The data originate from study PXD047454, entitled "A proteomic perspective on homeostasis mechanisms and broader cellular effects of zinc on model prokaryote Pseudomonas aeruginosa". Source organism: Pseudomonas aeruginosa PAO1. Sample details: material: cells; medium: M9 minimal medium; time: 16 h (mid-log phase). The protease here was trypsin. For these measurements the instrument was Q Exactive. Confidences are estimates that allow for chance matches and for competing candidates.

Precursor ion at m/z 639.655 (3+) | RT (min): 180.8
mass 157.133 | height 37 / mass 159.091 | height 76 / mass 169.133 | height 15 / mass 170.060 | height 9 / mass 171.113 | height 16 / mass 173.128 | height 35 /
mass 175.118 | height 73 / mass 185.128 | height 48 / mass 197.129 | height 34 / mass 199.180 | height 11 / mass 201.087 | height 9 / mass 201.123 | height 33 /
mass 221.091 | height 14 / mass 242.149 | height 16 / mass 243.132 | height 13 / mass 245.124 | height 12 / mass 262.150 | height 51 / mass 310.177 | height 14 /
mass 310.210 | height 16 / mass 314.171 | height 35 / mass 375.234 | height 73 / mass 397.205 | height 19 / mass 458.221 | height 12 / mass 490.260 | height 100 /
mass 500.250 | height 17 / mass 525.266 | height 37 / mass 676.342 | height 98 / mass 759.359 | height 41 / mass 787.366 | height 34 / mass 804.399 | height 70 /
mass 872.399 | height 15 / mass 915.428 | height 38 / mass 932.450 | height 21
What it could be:
  LAEWLDSGLQQWDISR | 99%
PTMs: none; From protein: Methionine--tRNA ligase (metG, Q9HYC7); Position in protein: 218-233; Protein's organism: Pseudomonas aeruginosa; Order not fixed by the main ion series: L1-A2, L5-L9
Interpreted peaks: [(157.133, "a2"), (159.091, "imm W"), (171.113, "int. GL"), (173.128, "int. IS-CO"), (175.118, "y1"), (185.128, "b2"), (201.087, "int. AE"), (201.123, "int. IS"), (242.149, "int. LQ"), (245.124, "y2-NH3"), (262.150, "y2"), (314.171, "b3"), (375.234, "y3"), (458.221, "y7-NH3 2+"), (490.260, "y4"), (500.250, "b4"), (676.342, "y5"), (787.366, "y6-NH3"), (804.399, "y6"), (915.428, "y7-NH3"), (932.450, "y7")]